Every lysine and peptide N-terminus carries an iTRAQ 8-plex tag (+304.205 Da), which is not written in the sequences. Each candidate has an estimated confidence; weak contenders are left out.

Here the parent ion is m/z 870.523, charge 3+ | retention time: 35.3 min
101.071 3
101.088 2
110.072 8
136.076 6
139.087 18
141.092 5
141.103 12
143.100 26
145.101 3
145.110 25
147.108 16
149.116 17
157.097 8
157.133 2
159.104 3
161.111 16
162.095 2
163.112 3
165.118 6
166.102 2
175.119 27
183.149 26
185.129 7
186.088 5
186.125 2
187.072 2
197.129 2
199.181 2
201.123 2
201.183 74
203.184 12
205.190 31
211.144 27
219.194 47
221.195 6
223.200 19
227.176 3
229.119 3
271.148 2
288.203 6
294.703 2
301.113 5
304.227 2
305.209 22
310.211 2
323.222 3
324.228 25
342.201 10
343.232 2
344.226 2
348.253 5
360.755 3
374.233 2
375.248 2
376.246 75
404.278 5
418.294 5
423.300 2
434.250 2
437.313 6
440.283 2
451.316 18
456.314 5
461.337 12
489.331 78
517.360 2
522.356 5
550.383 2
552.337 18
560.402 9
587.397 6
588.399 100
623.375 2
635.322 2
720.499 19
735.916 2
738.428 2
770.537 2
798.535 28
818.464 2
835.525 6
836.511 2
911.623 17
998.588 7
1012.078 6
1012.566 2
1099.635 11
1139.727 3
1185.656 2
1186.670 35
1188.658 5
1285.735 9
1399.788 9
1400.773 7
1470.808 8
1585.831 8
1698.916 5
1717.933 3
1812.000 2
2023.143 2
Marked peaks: y1 175.12, y2 288.20, y3 720.50, y3²⁺ 360.76, y4 835.53, y5 998.59, y6 1099.64, y7 1186.67, y8 1285.74, y9 1399.79, y10 1470.81, y10²⁺ 735.92, y11 1585.83, y12 1698.92, y13 1812.00, b1 376.25, b2 489.33, b3 588.40, b5 798.54, b6 911.62, b8 1139.73, a1 348.25, a2 461.34, a3 560.40, a5 770.54, int PI-CO 183.15, int AN 186.09, int DA 187.07, int VP 197.13, int IL-CO 199.18, int LD-CO 201.12, int PI 211.14, int IL 227.18, int LD 229.12, int DAN 301.11, int IVP 310.21, int PIL 324.23, int LLD 342.20, int PILL 437.31, int PILLD 552.34, int PILLDA 623.38, imm. Y 136.08, tag ion 305.21
Peptide matches:
* AIVPILLDANVSTYDKIR (confidence 99%)
Molecular formula: C105[13C]14H201N29[15N]2O33; Theoretical neutral mass: 2608.5413 Da; Matched intensity: 58%; Order not shown by the fragments: P4-I5

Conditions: The material is from Acanthochromis polyacanthus. Conditions of this sample: material: whole brain; time: juvenile, 5 weeks old; extract: protein, tryptic peptides, SCX fractionated; mixed channels: control and elevated CO2 (short-term, long-term, inter-generational) for sensitive and tolerant parental phenotypes. Proteins were cut into peptides with trypsin. The mass spectrometer was Q Exactive HF.